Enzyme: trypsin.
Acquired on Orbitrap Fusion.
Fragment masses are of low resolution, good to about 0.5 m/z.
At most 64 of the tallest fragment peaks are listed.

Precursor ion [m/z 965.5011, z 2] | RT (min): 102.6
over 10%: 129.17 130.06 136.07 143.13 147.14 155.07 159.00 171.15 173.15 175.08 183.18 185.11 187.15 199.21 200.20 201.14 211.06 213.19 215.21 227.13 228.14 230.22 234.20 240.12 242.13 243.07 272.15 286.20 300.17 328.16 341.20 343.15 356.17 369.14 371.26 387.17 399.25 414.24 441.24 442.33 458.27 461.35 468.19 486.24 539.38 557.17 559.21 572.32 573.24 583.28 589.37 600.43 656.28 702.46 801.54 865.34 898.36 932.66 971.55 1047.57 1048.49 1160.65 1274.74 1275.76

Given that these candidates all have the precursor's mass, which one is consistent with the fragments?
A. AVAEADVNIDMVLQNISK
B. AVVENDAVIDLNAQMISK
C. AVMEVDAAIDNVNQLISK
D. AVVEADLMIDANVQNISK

AVAEADVNIDMVLQNISK, candidate A.

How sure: confident, 99%
Annotation:
129.17 → y1-H2O
143.13 → a2
147.14 → y1
171.15 → b2
234.20 → y2
242.13 → b3
371.26 → b4
414.24 → a5
442.33 → b5
461.35 → y4
539.38 → b6-H2O
557.17 → b6
572.32 → y5-NH3
589.37 → y5
656.28 → b7
702.46 → y6
801.54 → y7
932.66 → y8
1047.57 → y9
1048.49 → y9 iso1
1160.65 → y10
1274.74 → y11
1275.76 → y11 iso1